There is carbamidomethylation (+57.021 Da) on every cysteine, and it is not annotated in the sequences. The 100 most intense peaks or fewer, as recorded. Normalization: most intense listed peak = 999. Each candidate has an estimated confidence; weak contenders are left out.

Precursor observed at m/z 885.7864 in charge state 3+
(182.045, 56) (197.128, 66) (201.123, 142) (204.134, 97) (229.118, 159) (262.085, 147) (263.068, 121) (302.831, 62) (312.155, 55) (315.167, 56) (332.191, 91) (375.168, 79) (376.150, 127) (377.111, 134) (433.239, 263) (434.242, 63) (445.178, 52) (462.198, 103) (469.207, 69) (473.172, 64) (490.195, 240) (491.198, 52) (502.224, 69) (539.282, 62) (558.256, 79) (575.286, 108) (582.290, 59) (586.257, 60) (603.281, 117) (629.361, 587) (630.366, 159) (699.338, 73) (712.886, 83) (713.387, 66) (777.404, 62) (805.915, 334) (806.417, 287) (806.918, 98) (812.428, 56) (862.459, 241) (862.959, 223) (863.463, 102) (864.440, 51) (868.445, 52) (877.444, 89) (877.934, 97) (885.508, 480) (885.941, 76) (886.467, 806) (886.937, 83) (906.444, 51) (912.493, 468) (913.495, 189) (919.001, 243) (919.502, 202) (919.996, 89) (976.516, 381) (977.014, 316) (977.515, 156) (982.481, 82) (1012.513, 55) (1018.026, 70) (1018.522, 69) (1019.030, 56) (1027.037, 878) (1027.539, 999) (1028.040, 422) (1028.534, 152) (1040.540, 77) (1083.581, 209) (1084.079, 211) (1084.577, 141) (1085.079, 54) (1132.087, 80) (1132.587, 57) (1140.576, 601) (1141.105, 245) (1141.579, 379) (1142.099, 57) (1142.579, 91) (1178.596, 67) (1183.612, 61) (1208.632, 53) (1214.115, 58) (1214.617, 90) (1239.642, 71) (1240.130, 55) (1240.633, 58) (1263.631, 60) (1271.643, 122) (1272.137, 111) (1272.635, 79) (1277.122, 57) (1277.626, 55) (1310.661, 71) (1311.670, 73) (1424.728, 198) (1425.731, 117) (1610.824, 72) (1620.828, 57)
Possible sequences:
1) IDM[Oxidation]NLTDLLGELQRDPWPVTQGK - very high, 99%
Mods: oxidation on M3; Precursor mass error: -0.0 ppm; Share of listed intensity explained: 69%; Cleavages seen: 18 of 22; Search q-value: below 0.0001; From protein: Protein transport protein Sec23B (Sec23b, Q9D662); Position in protein: 238-260; Taxon: Mus musculus; Order not fixed by the main ion series: R14-D15, P16-W17, P18-V19, G22-K23
Marked peaks:
y2	204.134
y3	332.191
y4	433.239
y6	629.361
y8	912.493
y10	1183.612
y11	1311.670
y12(2+)	712.886
y13(2+)	777.404
y14	1610.824
y14(2+)	805.915
y15(2+)	862.459
y16(2+)	919.001
y17(2+)	976.516
y18(2+)	1027.037
y19(2+)	1083.581
y21(2+)	1214.115
y22(2+)	1271.643
b2	229.118
b3	376.150
b4	490.195
b5	603.281
y3-NH3	315.167
y18-H2O(2+)	1018.026
y20-NH3(2+)	1132.087
b3-CH4SO	312.155
b4-NH3	473.172
b5-CH4SO	539.282
b5-NH3	586.257
a2	201.123
a4	462.198
a5	575.286
int PV	197.128
int M[Oxidation]N	262.085
int DM[Oxidation]	263.068
int M[Oxidation]NL	375.168
int DM[Oxidation]N	377.111
y4 M+1	434.242
b4 M+1	491.198
y6 M+1	630.366
y12(2+) M+1	713.387
y14(2+) M+1	806.417
y14(2+) M+2	806.918
y15(2+) M+1	862.959
y15(2+) M+2	863.463
y8 M+1	913.495
y16(2+) M+1	919.502
y16(2+) M+2	919.996
y17(2+) M+1	977.014
y17(2+) M+2	977.515
y18-H2O(2+) M+1	1018.522
y18-H2O(2+) M+2	1019.030
y18(2+) M+1	1027.539
y18(2+) M+2	1028.040
y18(2+) M+3	1028.534
y19(2+) M+1	1084.079
y19(2+) M+2	1084.577
y19(2+) M+3	1085.079
y20-NH3(2+) M+1	1132.587
y21(2+) M+1	1214.617
y22(2+) M+1	1272.137
y22(2+) M+2	1272.635

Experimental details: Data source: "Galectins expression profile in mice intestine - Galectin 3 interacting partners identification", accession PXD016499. This sample is of Mus musculus origin. Recorded for this sample: strain: C57BL/6; material: jejunum enterocytes. Proteins were digested with trypsin. The technique used to fragment the peptides was HCD.